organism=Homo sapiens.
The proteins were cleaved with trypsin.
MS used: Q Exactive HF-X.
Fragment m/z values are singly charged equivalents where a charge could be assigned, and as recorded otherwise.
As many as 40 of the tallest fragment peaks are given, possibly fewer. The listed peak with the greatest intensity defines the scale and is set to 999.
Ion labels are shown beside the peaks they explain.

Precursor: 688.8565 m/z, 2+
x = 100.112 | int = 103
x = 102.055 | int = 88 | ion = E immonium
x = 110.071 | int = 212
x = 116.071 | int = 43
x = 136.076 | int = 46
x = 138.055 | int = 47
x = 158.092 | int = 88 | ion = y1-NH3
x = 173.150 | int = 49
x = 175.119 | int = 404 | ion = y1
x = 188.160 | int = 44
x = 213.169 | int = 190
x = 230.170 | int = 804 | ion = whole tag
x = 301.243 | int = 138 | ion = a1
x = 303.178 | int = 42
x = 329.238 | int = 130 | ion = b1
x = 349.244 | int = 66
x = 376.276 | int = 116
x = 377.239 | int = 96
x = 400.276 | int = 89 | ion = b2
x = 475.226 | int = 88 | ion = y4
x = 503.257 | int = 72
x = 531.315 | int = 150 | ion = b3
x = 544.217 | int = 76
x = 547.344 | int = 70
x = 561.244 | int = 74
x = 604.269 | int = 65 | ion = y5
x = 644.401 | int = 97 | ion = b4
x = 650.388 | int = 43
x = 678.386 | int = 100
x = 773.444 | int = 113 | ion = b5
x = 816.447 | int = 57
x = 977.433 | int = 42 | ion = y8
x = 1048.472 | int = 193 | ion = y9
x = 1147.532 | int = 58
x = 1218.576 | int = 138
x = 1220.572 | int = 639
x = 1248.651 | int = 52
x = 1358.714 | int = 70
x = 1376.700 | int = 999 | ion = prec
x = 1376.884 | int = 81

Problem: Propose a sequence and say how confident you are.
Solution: (tmt)-VAMLEENGER - firm, 99%

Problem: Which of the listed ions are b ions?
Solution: b1, b2, b3, b4 and b5.

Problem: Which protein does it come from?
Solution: NudC domain-containing protein 3 (NUDCD3, Q8IVD9), residues 226 to 235.

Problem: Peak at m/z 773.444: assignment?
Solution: The signal at m/z 773.444 is annotated b5: the first 5 residues (VAMLE), charge 1+.

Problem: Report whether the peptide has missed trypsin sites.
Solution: No, none.